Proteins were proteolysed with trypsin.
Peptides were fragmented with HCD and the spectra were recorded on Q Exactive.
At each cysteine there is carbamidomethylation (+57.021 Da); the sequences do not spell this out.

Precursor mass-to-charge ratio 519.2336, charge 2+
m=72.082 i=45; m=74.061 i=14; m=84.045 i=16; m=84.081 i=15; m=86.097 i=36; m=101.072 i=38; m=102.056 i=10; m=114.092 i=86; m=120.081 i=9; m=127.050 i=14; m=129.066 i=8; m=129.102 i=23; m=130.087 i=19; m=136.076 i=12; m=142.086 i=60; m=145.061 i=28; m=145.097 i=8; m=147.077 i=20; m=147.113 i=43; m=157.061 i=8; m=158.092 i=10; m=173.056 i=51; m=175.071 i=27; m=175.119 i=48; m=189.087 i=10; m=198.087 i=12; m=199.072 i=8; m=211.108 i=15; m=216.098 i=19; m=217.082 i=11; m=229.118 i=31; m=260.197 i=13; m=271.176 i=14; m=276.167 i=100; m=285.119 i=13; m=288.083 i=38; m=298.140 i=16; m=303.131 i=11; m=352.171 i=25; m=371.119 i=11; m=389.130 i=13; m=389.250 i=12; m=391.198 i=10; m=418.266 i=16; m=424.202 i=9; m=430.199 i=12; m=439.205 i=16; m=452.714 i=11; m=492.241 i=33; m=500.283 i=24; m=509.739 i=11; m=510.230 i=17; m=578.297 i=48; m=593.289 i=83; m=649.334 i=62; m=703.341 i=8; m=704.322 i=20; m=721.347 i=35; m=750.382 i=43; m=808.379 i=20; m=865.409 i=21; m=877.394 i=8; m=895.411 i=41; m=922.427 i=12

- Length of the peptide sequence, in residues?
  10 residues in total.

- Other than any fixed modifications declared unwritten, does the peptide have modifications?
  Reportable modification: yes; deamidation on N1.

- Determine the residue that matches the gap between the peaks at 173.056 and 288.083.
  Gap: 115.027 | Match: aspartate (D) | Residue mass: 115.027

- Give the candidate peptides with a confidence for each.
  {"N(deam)GDTACSAIK": "99%"}

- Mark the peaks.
  74.061 -> immonium T | 84.081 -> immonium K-17 | 86.097 -> immonium L/I | 129.102 -> y1-18 | 130.087 -> y1-17 | 145.061 -> a2 | 147.113 -> y1 | 173.056 -> b2 | 260.197 -> y2 | 288.083 -> b3 | 371.119 -> b4-18 | 389.130 -> b4 | 418.266 -> y4 | 424.202 -> y8-18(2+) | 452.714 -> y9-18(2+) | 510.230 -> prec-18(2+) | 578.297 -> y5 | 649.334 -> y6 | 750.382 -> y7 | 865.409 -> y8 | 922.427 -> y9

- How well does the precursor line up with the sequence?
  The error is +3.0 ppm relative to the theoretical m/z of 519.2320.

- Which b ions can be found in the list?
  b2, b3 and b4.

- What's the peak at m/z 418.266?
  m/z: 418.266 | Ion: y4 | Description: the last 4 residues (SAIK), charge 1+

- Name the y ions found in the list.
  y1, y2, y4, y5, y6, y7, y8 and y9.